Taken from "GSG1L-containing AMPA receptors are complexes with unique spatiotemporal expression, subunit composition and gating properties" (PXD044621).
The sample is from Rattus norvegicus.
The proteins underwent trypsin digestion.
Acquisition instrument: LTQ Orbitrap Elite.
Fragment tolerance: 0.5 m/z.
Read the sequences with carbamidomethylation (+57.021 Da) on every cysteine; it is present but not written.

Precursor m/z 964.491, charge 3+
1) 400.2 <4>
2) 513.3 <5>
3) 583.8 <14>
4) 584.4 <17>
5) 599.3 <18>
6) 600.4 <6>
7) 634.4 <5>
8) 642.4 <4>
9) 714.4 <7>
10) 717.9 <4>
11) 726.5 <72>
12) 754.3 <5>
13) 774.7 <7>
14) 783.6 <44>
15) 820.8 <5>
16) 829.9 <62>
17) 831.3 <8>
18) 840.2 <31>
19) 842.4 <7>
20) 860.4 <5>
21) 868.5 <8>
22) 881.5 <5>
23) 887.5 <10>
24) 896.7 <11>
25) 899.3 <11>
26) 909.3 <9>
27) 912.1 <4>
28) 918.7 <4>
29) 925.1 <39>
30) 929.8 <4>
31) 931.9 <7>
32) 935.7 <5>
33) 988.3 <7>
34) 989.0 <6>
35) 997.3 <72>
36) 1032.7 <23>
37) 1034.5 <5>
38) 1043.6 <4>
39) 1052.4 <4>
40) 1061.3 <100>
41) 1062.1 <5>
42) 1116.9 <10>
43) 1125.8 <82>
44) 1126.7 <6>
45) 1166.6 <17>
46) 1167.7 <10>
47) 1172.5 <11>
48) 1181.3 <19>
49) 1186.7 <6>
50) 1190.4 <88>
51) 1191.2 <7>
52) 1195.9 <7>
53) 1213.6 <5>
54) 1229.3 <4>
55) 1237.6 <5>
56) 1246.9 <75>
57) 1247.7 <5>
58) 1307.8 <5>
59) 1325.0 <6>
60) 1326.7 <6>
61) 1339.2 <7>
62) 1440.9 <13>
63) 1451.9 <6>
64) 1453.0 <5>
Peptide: DVGQLEEGASGGLLNPSTPNLQDGAARPK
Estimated probability: 0.99
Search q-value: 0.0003
Protein: Tankyrase 1 binding protein 1 (Tnks1bp1, D3ZF26)
Residues: 1002-1030
Protein's organism: Rattus norvegicus
Observed mass: 2890.451 Da
Fragment assignments:
513.3,b5
583.8,y11^2
599.3,y6
600.4,y6 13C
634.4,y12^2
642.4,b6
714.4,y7
726.5,y14^2
754.3,b7-NH3
783.6,y15^2
840.2,y16^2
842.4,y8
868.5,y26-H2O^3 or y26-NH3^3
896.7,y17^2
899.3,b9
912.1,b19^2
925.1,y18^2
997.3,y20^2
1032.7,y21^2
1043.6,b11
1061.3,y22^2
1116.9,y23-H2O^2 or y23-NH3^2
1125.8,y23^2
1166.6,y11
1167.7,y11 13C
1181.3,y24-H2O^2
1190.4,y24^2
1213.6,b13
1246.9,y25^2 or b26^2
1326.7,b14
1339.2,y27^2
1440.9,b15